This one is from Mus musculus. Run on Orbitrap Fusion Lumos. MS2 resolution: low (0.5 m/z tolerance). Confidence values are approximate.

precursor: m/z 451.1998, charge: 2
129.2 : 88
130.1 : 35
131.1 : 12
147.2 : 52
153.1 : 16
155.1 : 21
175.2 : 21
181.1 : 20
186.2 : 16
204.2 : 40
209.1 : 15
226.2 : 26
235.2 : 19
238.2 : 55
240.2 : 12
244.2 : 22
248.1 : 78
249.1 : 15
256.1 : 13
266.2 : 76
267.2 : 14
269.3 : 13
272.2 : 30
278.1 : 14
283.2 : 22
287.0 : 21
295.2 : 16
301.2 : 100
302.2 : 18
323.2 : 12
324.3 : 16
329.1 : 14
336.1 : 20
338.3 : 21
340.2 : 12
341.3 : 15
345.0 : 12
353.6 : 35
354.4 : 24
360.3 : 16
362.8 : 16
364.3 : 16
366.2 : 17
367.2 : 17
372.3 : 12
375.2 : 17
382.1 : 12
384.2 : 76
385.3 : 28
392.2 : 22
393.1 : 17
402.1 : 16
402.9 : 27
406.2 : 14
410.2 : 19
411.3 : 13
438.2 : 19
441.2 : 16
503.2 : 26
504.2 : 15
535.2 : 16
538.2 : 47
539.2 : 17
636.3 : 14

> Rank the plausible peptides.
  GAHPGT[Phospho]PGK	0.99

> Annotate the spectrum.
b2 or y1-H2O at 129.2; y1 at 147.2; y2 at 204.2; a3 at 238.2; b3-H2O at 248.1; b3 at 266.2; y3-H2O at 283.2; y3 at 301.2; y4-H3PO4 at 384.2; y4-H3PO4 13C at 385.3; y5-H3PO4 at 441.2; y5 at 539.2; y6 at 636.3

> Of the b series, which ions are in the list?
b3.

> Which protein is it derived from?
Treacle protein (Tcof1, O08784), residues 798 to 806.

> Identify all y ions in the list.
y1, y2, y3, y5 and y6.